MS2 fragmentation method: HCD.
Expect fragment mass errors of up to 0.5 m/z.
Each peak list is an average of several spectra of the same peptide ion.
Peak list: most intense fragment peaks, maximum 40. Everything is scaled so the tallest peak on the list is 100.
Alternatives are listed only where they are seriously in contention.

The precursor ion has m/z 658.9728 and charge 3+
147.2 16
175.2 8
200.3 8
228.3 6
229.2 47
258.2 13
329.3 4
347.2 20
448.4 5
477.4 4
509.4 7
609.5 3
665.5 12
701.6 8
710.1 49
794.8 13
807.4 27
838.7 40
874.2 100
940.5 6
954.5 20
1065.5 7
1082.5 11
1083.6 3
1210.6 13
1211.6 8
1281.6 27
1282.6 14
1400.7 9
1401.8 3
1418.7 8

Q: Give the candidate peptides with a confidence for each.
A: DLASGIHAQQFSDEEAEK
Reliability: near certain, 99%

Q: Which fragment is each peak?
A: 874.2 (y16^2) | 710.1 (y12^2) | 229.2 (b2) | 838.7 (y15^2) | 1281.6 (y11) | 807.4 (y7) | 954.5 (y8) | 347.2 (y3) | 147.2 (y1) | 1282.6 (y11 iso1) | 1210.6 (y10) | 258.2 (y2-18) | 794.8 (y14^2) | 1082.5 (y9) | 1400.7 (y12-18) | 1418.7 (y12) | 701.6 (y12-17^2) | 1211.6 (y10 iso1) | 1065.5 (y9-17) | 329.3 (y3-18) | 1083.6 (y9 iso1) | 1401.8 (y12-18 iso1)